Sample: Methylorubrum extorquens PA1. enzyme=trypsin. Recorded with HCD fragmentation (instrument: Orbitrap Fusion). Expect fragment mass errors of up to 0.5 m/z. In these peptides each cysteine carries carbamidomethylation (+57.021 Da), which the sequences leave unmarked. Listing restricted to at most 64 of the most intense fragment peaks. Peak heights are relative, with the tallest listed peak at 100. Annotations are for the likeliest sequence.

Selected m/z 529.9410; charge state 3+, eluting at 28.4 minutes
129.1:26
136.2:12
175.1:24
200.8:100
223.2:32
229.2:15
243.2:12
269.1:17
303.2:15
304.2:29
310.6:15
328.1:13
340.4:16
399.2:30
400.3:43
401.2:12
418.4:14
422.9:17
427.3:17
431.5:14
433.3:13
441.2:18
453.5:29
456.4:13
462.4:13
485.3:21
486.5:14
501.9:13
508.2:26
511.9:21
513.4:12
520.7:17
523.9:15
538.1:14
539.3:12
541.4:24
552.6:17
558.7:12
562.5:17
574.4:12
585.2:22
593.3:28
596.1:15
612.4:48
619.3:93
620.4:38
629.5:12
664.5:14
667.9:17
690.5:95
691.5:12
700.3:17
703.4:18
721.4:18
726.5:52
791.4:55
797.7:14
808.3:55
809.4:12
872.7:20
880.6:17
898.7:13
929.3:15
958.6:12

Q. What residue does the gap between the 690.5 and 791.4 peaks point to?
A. The spacing comes out at 100.9. That corresponds to threonine (T), residue mass 101.0.

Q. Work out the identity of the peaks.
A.
175.1 y1
304.2 y2
399.2 b8²⁺
400.3 a4
433.3 y3
485.3 b10²⁺
513.4 a5
541.4 b5
612.4 b6
619.3 y5
620.4 y5 isotope
690.5 y6
691.5 y6 isotope
726.5 b7
791.4 y7
880.6 b9-H2O
898.7 b9

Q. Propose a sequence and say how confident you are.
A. GRLTIANATAGEEER [99%]

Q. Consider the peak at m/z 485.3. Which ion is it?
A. At m/z 485.3 the ion is b10²⁺, which denotes the first 10 residues (GRLTIANATA), charge 2+.

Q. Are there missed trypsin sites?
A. After R2; 1 in total.

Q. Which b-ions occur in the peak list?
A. b5, b6, b7, b8, b9 and b10.

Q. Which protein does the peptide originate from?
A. Translation initiation factor IF-2 (infB, A0A2N9AQR3), residues 361 to 375.